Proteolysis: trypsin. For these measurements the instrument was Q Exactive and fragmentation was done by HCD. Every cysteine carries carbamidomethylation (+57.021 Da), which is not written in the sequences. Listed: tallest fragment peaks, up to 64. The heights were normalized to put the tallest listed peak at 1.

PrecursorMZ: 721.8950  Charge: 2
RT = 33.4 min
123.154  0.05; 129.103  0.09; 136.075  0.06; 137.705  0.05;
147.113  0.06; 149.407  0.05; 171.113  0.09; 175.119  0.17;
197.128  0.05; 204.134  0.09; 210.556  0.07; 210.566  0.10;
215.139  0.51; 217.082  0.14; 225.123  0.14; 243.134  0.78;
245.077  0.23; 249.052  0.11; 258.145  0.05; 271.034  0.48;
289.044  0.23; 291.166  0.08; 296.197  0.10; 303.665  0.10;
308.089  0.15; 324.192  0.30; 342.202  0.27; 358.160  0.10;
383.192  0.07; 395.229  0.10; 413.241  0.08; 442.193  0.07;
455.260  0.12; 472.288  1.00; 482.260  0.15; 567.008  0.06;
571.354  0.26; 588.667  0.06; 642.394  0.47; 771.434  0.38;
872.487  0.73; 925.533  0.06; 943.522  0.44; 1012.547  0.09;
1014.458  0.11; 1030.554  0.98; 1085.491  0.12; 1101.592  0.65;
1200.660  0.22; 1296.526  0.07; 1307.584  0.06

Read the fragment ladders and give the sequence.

The precursor's neutral mass is 1441.775 Da, given m/z 721.8950 and charge 2+.

y series, read from the C-terminus, starting from water plus a proton (19.018):
y1 175.119: +156.101 = R
y? 472.288: +297.169 = a stretch of undetermined residues
y? 571.354: +99.066 = V
y? 642.394: +71.040 = A
y? 771.434: +129.040 = E
y? 872.487: +101.053 = T
y? 943.522: +71.035 = A
y? 1030.554: +87.032 = S
y? 1101.592: +71.038 = A
y? 1200.660: +99.068 = V
Step from the final y ion to the whole peptide (MH+): 242.12 = perhaps E + L/I, or K + N (order unknown)

b ladder, read from the N-terminal end, beginning with a proton (1.007):
b2 243.134: +242.127 = perhaps E + L/I, or K + N (order unknown)
b3 342.202: +99.068 = V
b4 413.241: +71.039 = A

Combined: {242.127}VASATEAV{297.169}R. These steps give only the mass of each gap.

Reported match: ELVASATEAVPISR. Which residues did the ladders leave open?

The gap of 242.127 is EL, calculated 242.127.
The gap of 297.169 is PIS, calculated 297.169.
The whole peptide comes to 1441.778 Da, against 1441.775 measured.

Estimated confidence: almost certain
What each peak is: 171.113 [int. VA] | 175.119 [y1] | 197.128 [int. VP] | 215.139 [a2] | 225.123 [b2-18] | 243.134 [b2] | 258.145 [int. VAS] | 324.192 [b3-18] | 342.202 [b3] | 395.229 [b4-18] | 413.241 [b4] | 455.260 [y4-17] | 472.288 [y4] | 482.260 [b5-18] | 571.354 [y5] | 642.394 [y6] | 771.434 [y7] | 872.487 [y8] | 943.522 [y9] | 1012.547 [y10-18] | 1030.554 [y10] | 1101.592 [y11] | 1200.660 [y12]